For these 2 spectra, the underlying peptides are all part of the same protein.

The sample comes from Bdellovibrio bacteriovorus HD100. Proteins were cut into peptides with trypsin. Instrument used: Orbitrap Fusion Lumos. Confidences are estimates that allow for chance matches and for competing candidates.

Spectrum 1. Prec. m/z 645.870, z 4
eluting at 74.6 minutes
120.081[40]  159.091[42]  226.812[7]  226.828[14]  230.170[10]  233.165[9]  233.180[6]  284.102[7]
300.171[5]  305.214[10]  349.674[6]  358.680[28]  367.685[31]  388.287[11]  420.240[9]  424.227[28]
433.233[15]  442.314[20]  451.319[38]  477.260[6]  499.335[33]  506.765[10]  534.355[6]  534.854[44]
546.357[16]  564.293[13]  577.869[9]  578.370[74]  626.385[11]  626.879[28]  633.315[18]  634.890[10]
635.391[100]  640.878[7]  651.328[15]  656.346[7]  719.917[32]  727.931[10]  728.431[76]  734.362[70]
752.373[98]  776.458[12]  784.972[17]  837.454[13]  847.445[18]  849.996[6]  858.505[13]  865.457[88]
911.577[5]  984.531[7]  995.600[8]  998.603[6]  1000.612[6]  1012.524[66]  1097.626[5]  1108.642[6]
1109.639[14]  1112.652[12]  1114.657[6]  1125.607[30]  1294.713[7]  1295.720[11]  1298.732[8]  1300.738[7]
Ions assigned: y1 +K(tmtpro) (451.32), y2++ +K(tmtpro) (442.31), y3++ +N (499.34), y4++ +A (534.85), y5++ +S (578.37), y6++ +N (635.39), y7++ +W (728.43), y8++ +L (784.97), y9++ +F (858.51), b1 +(tmtpro)-D (420.24), b2 +G (477.26), b3 +S (564.29), b4 +S (651.33), b5 +T (752.37), b6 +I (865.46), b7 +F (1012.52), b8 +L (1125.61), y6-H2O++ (626.39), y6-NH3++ (626.88), y7-NH3++ (719.92), y8-NH3++ (776.46), y9-NH3++ (850.00), b4-H2O (633.32), b5-H2O (734.36), b6-H2O (847.45), a7 (984.53), int LW (300.17), immonium F (120.08), immonium W (159.09), intact tag (305.21)
Top candidate: (tmtpro)-DGSSTIFLWNSANK(tmtpro)K(tmtpro)
Estimated confidence: secure, 99%
Close rivals: nothing close

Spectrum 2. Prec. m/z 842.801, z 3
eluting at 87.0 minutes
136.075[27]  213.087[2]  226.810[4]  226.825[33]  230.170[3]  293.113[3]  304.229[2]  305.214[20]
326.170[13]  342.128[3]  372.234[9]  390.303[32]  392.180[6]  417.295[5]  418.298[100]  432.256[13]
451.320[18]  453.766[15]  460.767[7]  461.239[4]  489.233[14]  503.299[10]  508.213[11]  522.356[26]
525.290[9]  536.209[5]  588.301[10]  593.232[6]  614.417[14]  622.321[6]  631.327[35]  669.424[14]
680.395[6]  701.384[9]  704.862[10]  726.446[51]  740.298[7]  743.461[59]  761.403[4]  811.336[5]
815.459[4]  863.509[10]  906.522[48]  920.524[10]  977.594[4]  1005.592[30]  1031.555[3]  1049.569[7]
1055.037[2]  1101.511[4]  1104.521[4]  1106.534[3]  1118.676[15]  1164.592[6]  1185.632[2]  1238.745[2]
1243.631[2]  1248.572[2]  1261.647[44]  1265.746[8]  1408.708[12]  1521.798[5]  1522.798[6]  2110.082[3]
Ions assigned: y1 +K(tmtpro) (451.32), y2 +A (522.36), y3 +F (669.42), y4 +G (726.45), y5 +H (863.51), y5++ (432.26), y6 +G (920.52), y6++ (460.77), y7 +E (1049.57), y7++ (525.29), y8 +D (1164.59), y9 +P (1261.65), y9++ (631.33), y10 +F (1408.71), y10++ (704.86), y11 +L (1521.80), y11++ (761.40), b1 +(tmtpro)-I (418.30), b3 +PV (614.42), b4 +E (743.46), b5 +Y (906.52), b6 +V (1005.59), b7 +L (1118.68), b8 +F (1265.75), y7-H2O (1031.56), y9-H2O (1243.63), y9-H2O++ (622.32), a1 (390.30), a6 (977.59), int PD (213.09), int EY (293.11), int PVE (326.17), int PDE (342.13), int VEY (392.18), int PVEY (489.23), int PDEGH (536.21), int PVEYV (588.30), int PDEGHG (593.23), int PVEYVL (701.38), immonium Y (136.08), intact tag (305.21), y11 isotope (1522.80)
Top candidate: (tmtpro)-IPVEYVLFPDEGHGFAK(tmtpro)
Estimated confidence: secure, 99%
Close rivals: nothing close

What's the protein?
Dipeptidyl anminopeptidase (Bd2519, Q6MK90).

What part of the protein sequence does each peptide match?
DGSSTIFLWNSANKK (205-219), IPVEYVLFPDEGHGFAK (601-617).

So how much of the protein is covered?
Sequence coverage is 5% (32 of 659 residues).